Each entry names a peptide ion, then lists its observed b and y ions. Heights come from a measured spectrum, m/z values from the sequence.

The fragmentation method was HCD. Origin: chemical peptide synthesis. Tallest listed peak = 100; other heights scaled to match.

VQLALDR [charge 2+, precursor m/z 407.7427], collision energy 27
175.119	11	y1
228.134	35	b2
237.637	1	y4++
290.146	5	y2
341.218	3	b3
358.208	2	y6++
403.230	8	y3
474.267	32	y4
587.351	100	y5
715.410	12	y6

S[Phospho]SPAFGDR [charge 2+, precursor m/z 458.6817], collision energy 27
175.119	9	y1
331.666	100	y6++
347.167	12	y3
375.182	3	y7++
494.236	26	y4
565.273	54	y5
662.326	29	y6
749.358	3	y7

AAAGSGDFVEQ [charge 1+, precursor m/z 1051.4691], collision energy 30
143.081	12	b2
147.076	23	y1
214.119	18	b3
271.140	18	b4
276.119	45	y2
358.172	26	b5
530.221	100	b7
677.289	90	b8
776.357	49	b9
781.336	19	y7
838.358	19	y8
905.400	19	b10
909.395	17	y9

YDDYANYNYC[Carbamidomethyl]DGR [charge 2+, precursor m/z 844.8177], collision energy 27
175.119	2	y1
232.140	26	y2
279.098	29	b2
347.167	13	y3
394.124	88	b3
507.198	31	y4
557.188	11	b4
566.727	2	y9++
628.225	14	b5
648.259	3	y10++
670.261	34	y5
742.268	8	b6
784.304	75	y6
905.331	7	b7
947.368	67	y7
1019.374	2	b8
1061.411	100	y8
1132.448	81	y9
1182.438	2	b9
1295.511	15	y10
1410.538	16	y11
1525.565	7	y12